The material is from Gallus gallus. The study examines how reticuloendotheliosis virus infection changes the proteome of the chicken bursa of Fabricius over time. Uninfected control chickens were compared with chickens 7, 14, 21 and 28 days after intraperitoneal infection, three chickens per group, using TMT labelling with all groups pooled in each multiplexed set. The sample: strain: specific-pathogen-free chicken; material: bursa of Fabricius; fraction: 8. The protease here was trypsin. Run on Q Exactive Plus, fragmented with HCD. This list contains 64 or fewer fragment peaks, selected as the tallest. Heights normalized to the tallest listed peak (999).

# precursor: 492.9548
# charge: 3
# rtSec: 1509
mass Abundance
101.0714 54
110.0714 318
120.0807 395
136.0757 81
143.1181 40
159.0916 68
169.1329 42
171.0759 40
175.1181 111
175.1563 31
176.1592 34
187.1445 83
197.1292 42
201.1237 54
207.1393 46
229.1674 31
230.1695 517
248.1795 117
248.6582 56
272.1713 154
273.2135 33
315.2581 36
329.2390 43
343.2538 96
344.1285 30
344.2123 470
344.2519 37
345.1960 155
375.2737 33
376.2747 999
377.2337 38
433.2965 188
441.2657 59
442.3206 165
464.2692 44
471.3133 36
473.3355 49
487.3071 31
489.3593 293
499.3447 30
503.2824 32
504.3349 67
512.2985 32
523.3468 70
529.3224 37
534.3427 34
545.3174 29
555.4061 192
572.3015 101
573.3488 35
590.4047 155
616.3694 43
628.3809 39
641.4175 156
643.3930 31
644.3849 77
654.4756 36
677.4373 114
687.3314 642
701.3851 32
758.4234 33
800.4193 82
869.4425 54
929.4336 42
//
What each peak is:
376.2747 → y1 +K[+229.1629]
489.3593 → y2 +I
590.4047 → y3 +T
677.4373 → y4 +S
344.2123 → b1 +[+229.1629]-N
441.2657 → b2 +P
572.3015 → b3 +M
687.3314 → b4 +D
800.4193 → b5 +L
869.4425 → b6-H2O
201.1237 → int. LS
344.1285 → int. PMD
230.1695 → intact tag
Putative peptide: [+229.1629]-NPMDLSTIK[+229.1629]
Estimated confidence: 0.99
Modified residues: a TMT 6/10/11-plex tag on the N-terminus and a TMT 6/10/11-plex tag on K9
Chemical formula: C59[13C]8H115N13[15N]2O19S
Monoisotopic mass: 1475.8423 Da
Mass error: +0.2 ppm
Share of listed intensity explained: 49%
Bonds covered: 8 of 8
Order not shown by the fragments: none